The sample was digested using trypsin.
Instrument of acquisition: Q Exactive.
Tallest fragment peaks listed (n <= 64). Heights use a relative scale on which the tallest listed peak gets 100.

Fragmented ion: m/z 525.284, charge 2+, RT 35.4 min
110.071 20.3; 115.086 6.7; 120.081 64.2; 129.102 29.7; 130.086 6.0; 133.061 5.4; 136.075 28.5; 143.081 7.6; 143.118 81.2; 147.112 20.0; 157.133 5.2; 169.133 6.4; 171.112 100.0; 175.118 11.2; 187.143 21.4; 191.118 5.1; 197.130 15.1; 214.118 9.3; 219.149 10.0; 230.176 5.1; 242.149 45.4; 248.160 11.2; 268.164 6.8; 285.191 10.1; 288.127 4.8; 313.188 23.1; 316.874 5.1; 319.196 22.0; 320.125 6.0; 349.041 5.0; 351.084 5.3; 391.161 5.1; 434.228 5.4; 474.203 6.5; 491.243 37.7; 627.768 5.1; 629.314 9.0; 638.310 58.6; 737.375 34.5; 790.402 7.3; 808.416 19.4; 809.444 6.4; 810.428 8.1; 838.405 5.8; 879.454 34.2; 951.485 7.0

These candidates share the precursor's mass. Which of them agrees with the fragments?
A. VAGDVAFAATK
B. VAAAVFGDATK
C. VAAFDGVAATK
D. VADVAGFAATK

Answer: B
How many b and y ions match? 5 for A, 12 for B, 7 for C and 5 for D.

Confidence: 99%
Assignments: {"int. AA-CO": 115.086, "imm(F)": 120.081, "y1-H2O": 129.102, "y1-NH3": 130.086, "int. AA": 143.081, "a2": 143.118, "y1": 147.112, "b2": 171.112, "int. AAA": 214.118, "b3": 242.149, "y2": 248.160, "a4": 285.191, "b4": 313.188, "y3": 319.196, "int. FGD": 320.125, "int. FGDA": 391.161, "y4": 434.228, "y5": 491.243, "y6": 638.310, "y7": 737.375, "y8-H2O": 790.402, "y8": 808.416, "y9": 879.454}